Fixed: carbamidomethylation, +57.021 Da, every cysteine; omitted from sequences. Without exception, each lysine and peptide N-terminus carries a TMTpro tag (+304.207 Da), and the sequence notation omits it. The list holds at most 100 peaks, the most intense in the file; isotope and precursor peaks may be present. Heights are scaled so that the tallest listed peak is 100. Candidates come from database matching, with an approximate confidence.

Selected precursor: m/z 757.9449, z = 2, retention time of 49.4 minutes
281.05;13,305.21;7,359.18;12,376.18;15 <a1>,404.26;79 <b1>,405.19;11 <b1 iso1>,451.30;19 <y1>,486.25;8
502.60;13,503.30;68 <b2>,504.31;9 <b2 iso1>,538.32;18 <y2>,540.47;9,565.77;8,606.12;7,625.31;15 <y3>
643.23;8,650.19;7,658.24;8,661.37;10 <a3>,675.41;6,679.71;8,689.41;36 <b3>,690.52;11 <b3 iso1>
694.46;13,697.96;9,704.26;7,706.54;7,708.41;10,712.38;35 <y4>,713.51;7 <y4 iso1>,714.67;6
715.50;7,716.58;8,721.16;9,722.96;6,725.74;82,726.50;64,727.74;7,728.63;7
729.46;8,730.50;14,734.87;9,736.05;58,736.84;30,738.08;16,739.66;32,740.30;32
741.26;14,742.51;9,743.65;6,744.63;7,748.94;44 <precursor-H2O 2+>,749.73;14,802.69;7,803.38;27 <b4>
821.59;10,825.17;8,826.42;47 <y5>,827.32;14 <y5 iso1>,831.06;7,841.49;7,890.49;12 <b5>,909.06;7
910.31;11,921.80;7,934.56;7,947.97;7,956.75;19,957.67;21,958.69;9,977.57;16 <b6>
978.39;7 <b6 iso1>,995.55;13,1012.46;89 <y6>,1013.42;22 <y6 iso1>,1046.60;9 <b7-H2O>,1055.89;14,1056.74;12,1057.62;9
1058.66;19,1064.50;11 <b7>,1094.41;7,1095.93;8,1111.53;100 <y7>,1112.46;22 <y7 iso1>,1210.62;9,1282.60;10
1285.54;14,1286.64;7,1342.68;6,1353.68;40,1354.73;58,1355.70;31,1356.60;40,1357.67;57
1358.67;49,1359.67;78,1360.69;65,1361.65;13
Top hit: VVWNSSSK (confidence 99%)
Modifications: only the fixed ones
Calculated mass: 1513.8750 Da
Precursor error: +0.2 ppm
Explained intensity: 37%
Cleavages seen: 7 of 7
Organism: Homo sapiens
Neutral mass: 1513.875 Da
Residues the ladder does not order: none

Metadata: The sample was obtained from Homo sapiens. The digestion used trypsin. The measurements used Orbitrap Eclipse as the mass spectrometer and CID for fragmentation. Fragment masses are of low resolution, good to about 0.5 m/z.